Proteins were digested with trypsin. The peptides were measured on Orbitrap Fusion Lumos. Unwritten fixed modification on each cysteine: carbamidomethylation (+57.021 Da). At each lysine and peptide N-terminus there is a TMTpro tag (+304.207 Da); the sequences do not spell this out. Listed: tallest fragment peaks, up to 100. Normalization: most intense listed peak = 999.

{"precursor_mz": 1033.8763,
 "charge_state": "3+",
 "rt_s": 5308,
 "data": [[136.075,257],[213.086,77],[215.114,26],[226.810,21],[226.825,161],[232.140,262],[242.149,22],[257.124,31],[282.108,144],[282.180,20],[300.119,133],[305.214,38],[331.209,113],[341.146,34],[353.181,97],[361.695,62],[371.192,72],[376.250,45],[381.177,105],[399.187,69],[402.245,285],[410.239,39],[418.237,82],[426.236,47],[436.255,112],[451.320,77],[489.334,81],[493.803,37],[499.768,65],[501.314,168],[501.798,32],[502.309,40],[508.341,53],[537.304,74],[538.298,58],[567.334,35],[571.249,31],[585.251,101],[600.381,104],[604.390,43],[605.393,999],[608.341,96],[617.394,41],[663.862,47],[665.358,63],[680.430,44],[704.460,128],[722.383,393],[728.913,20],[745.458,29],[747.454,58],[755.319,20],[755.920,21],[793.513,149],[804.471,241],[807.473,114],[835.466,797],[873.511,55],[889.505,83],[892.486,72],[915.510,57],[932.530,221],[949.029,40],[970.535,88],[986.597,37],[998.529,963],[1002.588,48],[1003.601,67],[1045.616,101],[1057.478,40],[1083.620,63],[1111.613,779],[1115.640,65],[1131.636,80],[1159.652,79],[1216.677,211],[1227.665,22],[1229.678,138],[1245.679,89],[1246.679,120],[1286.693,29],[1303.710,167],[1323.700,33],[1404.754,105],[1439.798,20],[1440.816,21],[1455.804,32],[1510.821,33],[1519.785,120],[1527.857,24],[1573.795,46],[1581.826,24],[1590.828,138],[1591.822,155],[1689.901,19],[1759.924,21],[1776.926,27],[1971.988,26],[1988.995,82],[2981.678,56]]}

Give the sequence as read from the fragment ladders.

At charge 3+, a precursor m/z of 1033.8763 gives a neutral mass of 3098.607 Da.

The y ions, taken from the C-terminus, build up from water plus a proton (19.018):
y2 232.140: +213.122 = possibly G + R, or N + V
y3 331.209: +99.069 = V
y4 402.245: +71.036 = A
y5 501.314: +99.069 = V
y6 600.381: +99.067 = V
y7 747.454: +147.073 = F
y8 804.471: +57.017 = G
y9 932.530: +128.059 = Q
y10 1045.616: +113.086 = L/I
y11 1159.652: +114.036 = N
y12 1216.677: +57.025 = G
y13 1303.710: +87.033 = S
y14 1404.754: +101.044 = T
y15 1519.785: +115.031 = D
y16 1590.828: +71.043 = A
y17 1689.901: +99.073 = V
y18 1776.926: +87.025 = S
y20 1988.995: +212.069 = possibly D + P
What remains between the final y ion and the whole peptide (MH+)? 1110.62 = an unassigned stretch

b ladder (N-terminus first), start = proton (1.007):
b1 436.255: +435.248 = M with the terminal +304.21
b2 537.304: +101.049 = T
b3 608.341: +71.037 = A
b4 665.358: +57.017 = G
b5 722.383: +57.025 = G
b6 835.466: +113.083 = L/I
b7 998.529: +163.063 = Y
b8 1111.613: +113.084 = L/I
b10 1323.700: +212.087 = possibly D + P

Sequence with mass gaps: MTAGGLYL(212.087 Da)SVADTSGNLQGFVVAV(213.122 Da). I and L are not distinguished.

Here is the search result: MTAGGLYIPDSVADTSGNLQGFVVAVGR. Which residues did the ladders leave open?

212.087: PD, 212.080 by calculation
213.122: GR, 213.123 by calculation
Total: 3098.603 Da calculated, 3098.607 Da from the precursor.

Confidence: 0.99
Identified fragments:
  998.529 b7
  835.466 b6
  1111.613 b8
  722.383 b5
  402.245 y4
  232.140 y2
  136.075 imm(Y)
  804.471 y8
  932.530 y9
  1216.677 y12
  501.314 y5
  1303.710 y13
  1591.822 y16 isotope
  282.108 int. PDS-H2O
  1590.828 y16
  300.119 int. PDS
  1519.785 y15
  807.473 a6
  331.209 y3
  436.255 b1
  1404.754 y14
  600.381 y6
  585.251 int. PDSVAD
  1045.616 y10
  608.341 b3
  970.535 a7
  1988.995 y20
  1159.652 y11
  213.086 int. PD
  537.304 b2
  399.187 int. PDSV
  665.358 b4
  1083.620 a8
  747.454 y7
  915.510 y9-NH3
  1573.795 y16-NH3
  305.214 whole tag
  1323.700 b10
  1286.693 y13-NH3
  1776.926 y18
  1971.988 y20-NH3
  215.114 y2-NH3
  242.149 int. LQ
  1689.901 y17